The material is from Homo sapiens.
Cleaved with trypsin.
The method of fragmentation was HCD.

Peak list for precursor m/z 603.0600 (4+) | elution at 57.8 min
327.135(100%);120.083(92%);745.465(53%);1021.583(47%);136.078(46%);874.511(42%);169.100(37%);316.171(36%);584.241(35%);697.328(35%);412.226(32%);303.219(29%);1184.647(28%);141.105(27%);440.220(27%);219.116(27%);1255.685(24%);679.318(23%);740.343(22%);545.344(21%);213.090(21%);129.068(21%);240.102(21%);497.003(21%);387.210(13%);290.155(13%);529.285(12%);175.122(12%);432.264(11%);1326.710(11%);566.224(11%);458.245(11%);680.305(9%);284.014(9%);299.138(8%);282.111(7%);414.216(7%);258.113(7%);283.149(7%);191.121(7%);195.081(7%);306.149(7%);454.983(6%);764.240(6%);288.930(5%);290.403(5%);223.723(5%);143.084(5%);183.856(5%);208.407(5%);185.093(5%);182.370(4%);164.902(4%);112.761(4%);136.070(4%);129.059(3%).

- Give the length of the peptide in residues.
  21 amino acid residues.

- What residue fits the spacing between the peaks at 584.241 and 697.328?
  Observed 113.087, residue mass 113.084, matched to leucine or isoleucine (L/I).

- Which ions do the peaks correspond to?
  175.122 y1 +R
303.219 y2 +K
432.264 y3 +E
545.344 y4 +L
745.465 y6 +SL
874.511 y7 +E
1021.583 y8 +F
1184.647 y9 +Y
1255.685 y10 +A
1326.710 y11 +A
258.113 b2 +EQ
584.241 b5 +PDN
697.328 b6 +I
240.102 b2-H2O
566.224 b5-H2O
679.318 b6-H2O
680.305 b6-NH3
141.105 PA-CO internal
143.084 AA internal
169.100 PA internal
185.093 PD-CO internal
191.121 AF-CO internal
213.090 PD internal
219.116 AF internal
290.155 AFA internal
306.149 AAY internal
316.171 PAF internal
327.135 PDN internal
387.210 PAFA internal
440.220 PDNI internal
458.245 PAFAA internal
529.285 PAFAAA internal
120.083 imm(F)
136.078 imm(Y)

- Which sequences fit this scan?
  EQPDNIPAFAAAYFESLLEKR
Estimated confidence: 99%

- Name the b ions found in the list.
  b2, b5 and b6.

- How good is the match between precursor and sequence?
  Calculated m/z: 603.0576; error: +4.0 ppm.

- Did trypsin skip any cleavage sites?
  1 missed: after K20.